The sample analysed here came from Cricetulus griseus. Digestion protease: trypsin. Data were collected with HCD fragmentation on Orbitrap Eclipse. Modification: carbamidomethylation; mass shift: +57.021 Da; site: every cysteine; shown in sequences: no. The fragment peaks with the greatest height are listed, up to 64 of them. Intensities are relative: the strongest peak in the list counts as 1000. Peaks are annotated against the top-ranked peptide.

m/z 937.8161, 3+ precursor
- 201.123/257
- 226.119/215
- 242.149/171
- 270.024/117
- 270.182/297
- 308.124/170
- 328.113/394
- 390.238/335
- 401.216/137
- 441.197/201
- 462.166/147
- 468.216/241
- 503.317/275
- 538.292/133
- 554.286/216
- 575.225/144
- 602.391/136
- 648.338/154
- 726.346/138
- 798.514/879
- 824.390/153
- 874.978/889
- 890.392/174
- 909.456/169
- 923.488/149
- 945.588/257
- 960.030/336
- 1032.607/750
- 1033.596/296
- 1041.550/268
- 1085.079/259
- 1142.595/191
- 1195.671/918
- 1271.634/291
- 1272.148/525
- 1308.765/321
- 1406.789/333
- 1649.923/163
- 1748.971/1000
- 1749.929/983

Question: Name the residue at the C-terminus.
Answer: K = lysine.

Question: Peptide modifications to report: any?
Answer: No modifications to list.

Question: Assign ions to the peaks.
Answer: y3 390.238 | y4 503.317 | y5 602.391 | y7 798.514 | y8 945.588 | y9 1032.607 | y10 1195.671 | y11 1308.765 | y15 1748.971 | y15 2+ 874.978 | y17 2+ 960.030 | y18 2+ 1041.550 | y19 2+ 1085.079 | y23 2+ 1271.634 | b3 270.182 | internal-IS 201.123 | internal-SYG 308.124 | internal-PDD 328.113 | internal-IPDD 441.197 | internal-PDDLL 554.286

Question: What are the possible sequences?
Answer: GVISDGNSYGIPDDLLYSFPVVIKDK
Certainty: 99%

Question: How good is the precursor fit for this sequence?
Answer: Calculation gives m/z 937.8199, hence an error of -4.0 ppm.

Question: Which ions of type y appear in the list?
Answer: y3, y4, y5, y7, y8, y9, y10, y11, y15, y17, y18, y19 and y23.

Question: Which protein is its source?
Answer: Malate dehydrogenase (Mdh1, G3HDQ2), residues 270 to 295.

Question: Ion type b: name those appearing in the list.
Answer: b3.